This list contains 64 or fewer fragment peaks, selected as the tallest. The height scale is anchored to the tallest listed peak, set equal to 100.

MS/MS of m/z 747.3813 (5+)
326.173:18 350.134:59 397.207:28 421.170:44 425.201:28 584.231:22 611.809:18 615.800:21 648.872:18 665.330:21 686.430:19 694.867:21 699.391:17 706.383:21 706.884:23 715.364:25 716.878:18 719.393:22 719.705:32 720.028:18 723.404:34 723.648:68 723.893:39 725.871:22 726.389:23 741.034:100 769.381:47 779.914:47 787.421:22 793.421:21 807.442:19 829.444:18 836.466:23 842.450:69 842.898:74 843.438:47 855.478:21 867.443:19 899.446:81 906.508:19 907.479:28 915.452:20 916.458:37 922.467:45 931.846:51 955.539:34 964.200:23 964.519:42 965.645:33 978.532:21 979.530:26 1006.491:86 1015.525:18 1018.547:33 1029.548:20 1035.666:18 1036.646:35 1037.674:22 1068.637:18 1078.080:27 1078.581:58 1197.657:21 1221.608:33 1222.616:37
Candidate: ADYAYGDSPPGSGVIKPGDTLLFDVELLGFHEKPK
Confidence: strong
Mods: none
Formula: C172H258N40O53
Theoretical neutral mass: 3731.8723 Da
Precursor error: -0.6 ppm
Share of listed intensity explained: 28%
Cleavages seen: 15 of 34
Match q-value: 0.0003
Protein match: peptidylprolyl isomerase (FKB12, D8LKW9)
Taxon: Ectocarpus siliculosus
Residues whose order the peaks leave open: A1-Y3, G6-S8, P10-K16, G18-L21, G29-K35
Peak assignments:
350.134,b3+
421.170,b4+
584.231,b5+
648.872,y11++
706.383,y12++
706.884,y12++ M+1
779.914,y13++
836.466,y14++
842.450,y7+
931.846,y26+++
955.539,y8+
964.200,y27+++
1029.548,y18++
1068.637,y9+
1078.080,y19++
1078.581,y19++ M+1
1197.657,y10+

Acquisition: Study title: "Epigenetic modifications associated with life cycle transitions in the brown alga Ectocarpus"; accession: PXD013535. Taxonomy: Ectocarpus siliculosus. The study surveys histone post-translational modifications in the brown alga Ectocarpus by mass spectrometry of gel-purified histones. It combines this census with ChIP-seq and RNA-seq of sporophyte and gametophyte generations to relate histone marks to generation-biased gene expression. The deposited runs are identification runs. Sample details: strain: Ec32; material: histones from isolated nuclei; extract: acid-extracted histones, SDS-PAGE gel band, protease digest. The proteins had been digested by trypsin. Acquisition details: instrument Q Exactive HF-X, fragmentation HCD.